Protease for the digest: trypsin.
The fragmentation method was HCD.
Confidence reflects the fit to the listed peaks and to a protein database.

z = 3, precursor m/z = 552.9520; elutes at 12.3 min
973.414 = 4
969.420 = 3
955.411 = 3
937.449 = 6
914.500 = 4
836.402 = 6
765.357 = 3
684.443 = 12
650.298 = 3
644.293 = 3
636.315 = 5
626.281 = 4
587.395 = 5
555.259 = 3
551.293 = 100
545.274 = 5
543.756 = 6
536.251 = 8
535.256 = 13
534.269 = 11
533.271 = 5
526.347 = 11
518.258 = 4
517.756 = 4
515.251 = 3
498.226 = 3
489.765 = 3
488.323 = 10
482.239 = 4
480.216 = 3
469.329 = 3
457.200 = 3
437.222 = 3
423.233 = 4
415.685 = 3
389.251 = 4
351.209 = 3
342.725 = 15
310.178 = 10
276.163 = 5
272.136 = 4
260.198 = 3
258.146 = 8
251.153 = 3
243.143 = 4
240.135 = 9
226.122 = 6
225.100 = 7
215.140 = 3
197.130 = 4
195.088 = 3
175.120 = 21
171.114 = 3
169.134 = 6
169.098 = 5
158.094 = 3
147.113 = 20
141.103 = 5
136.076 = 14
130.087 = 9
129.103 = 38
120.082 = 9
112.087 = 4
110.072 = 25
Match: EKEEQVDDPVVNKK
Certainty: 0.99
Formula: C70H117N19O27; Calculated monoisotopic mass: 1655.8366 Da; Precursor error: -1.5 ppm; Cleavages seen: 8 of 13; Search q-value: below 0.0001
Marked peaks: 129.103 [y1-H2O], 130.087 [y1-NH3], 147.113 [y1], 240.135 [b2-H2O], 258.146 [b2], 342.725 [y6^2+], 389.251 [y3], 488.323 [y4], 498.226 [b4-H2O], 515.251 [int KEEQ], 587.395 [y5], 626.281 [b5-H2O], 644.293 [b5], 684.443 [y6], 914.500 [y8], 955.411 [b8-H2O], 973.414 [b8]